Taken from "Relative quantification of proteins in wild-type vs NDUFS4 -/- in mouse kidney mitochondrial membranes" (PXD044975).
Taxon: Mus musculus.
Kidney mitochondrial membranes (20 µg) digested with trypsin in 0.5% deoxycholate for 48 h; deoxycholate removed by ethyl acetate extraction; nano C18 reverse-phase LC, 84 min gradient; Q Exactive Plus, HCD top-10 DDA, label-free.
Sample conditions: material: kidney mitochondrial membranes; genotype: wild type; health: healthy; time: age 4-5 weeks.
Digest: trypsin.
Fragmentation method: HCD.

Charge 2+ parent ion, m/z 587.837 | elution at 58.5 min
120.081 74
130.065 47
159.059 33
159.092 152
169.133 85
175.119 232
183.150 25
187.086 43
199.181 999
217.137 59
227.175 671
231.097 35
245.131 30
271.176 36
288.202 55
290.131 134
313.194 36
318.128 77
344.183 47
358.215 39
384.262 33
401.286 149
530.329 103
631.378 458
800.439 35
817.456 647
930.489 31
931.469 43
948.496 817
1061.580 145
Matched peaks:
175.12: y1
288.20: y2
401.29: y3
530.33: y4
631.38: y5
817.46: y6
948.50: y7
1061.58: y8
227.18: b2
358.22: b3
271.18: y2-17
384.26: y3-17
930.49: y7-18
931.47: y7-17
199.18: a2
217.14: LM-28 internal
231.10: TE internal
245.13: LM internal
290.13: MW-28 internal
318.13: MW internal
344.18: TEL internal
159.09: immonium W
Rank 1: ILMWTELIR
Chance of being right: 99%
Mods: none; Molecular formula: C55H91N13O13S; Calculated mass: 1173.6580 Da; Backbone bonds with an ion: 8 of 8; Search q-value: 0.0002; Species: Mus musculus; Residues whose order the peaks leave open: none